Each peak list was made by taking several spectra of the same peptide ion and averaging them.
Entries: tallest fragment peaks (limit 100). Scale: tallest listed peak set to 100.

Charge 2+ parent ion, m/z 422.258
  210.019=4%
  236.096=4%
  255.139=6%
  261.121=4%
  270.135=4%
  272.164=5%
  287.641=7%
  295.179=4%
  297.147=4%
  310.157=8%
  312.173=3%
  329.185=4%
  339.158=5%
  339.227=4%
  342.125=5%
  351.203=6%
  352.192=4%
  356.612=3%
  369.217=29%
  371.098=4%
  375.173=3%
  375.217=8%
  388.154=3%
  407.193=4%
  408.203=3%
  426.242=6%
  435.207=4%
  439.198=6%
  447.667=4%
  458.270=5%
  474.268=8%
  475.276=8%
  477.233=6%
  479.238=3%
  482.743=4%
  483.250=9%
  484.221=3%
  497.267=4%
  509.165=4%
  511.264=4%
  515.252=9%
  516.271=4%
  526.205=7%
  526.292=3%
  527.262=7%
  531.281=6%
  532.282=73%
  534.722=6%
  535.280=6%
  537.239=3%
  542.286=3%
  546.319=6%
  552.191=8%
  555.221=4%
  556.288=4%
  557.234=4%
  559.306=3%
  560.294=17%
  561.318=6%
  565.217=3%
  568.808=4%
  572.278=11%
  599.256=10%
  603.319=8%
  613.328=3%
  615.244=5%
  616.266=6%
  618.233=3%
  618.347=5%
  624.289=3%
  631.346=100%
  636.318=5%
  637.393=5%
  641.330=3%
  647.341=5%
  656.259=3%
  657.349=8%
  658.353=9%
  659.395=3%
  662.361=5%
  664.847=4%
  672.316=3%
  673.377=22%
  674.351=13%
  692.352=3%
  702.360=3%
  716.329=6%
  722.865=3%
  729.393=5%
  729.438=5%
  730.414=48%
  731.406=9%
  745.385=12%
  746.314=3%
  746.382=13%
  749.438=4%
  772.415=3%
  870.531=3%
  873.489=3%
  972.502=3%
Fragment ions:
mz,ion
255.139,y2-NH3
272.164,y2
351.203,y3-H2O
352.192,y3-NH3
369.217,y3
475.276,b4
515.252,y4-NH3
532.282,y4
631.346,y5
730.414,y6
731.406,y6 M+1
Proposed sequence: IVVYPPR (99%)
Mods: none | Chemical formula: C41H66N10O9 | Matched intensity: 38% | Order not fixed by the main ion series: P6-R7

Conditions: Biological source: Zea mays. MS2 fragmentation method: CID.